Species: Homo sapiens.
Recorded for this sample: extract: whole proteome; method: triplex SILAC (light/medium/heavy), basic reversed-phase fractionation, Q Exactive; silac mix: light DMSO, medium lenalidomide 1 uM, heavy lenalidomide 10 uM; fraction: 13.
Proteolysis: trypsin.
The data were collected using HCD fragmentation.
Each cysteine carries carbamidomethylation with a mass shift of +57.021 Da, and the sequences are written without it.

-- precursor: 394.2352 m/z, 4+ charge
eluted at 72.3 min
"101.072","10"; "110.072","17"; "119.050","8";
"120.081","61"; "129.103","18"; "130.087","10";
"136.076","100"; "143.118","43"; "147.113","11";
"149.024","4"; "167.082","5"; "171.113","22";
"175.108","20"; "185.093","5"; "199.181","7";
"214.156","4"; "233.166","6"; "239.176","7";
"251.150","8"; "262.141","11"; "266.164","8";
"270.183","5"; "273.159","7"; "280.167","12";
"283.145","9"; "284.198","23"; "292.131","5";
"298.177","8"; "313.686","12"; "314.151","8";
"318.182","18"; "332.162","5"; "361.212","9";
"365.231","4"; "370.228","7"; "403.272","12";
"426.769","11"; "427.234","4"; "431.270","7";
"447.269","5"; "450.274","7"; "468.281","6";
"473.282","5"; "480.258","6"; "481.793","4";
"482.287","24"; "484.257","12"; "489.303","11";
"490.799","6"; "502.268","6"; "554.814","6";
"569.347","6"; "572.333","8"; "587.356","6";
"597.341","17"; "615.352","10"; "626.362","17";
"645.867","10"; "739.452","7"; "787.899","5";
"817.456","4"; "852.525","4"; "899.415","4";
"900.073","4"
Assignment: LGLFYQLLHKVDK (0.99)
Elemental formula: C76H120N18O18; Bond coverage: 11 of 12; Taxon: Homo sapiens; Measured neutral mass: 1572.912 Da
Marked peaks: 136.076 = imm Y, 120.081 = imm F, 143.118 = a(2), 482.287 = y(8)-NH3²⁺, 284.198 = b(3), 171.113 = b(2), 129.103 = y(1)-H2O, 318.182 = int GLF, 110.072 = imm H, 626.362 = y(5), 403.272 = a(4), 313.686 = y(5)²⁺, 262.141 = y(2), 147.113 = y(1), 489.303 = y(4), 426.769 = y(7)²⁺, 101.072 = imm Q, 130.087 = y(1)-NH3, 645.867 = y(10)²⁺, 361.212 = y(3), 266.164 = int HK, 572.333 = y(9)²⁺, 251.150 = int LH, 739.452 = y(6), 431.270 = b(4), 370.228 = y(6)²⁺, 480.258 = int HKVD, 490.799 = y(8)²⁺, 292.131 = int YQ, 365.231 = int HKV, 481.793 = y(8)-H2O²⁺, 852.525 = y(7), 817.456 = b(7)-H2O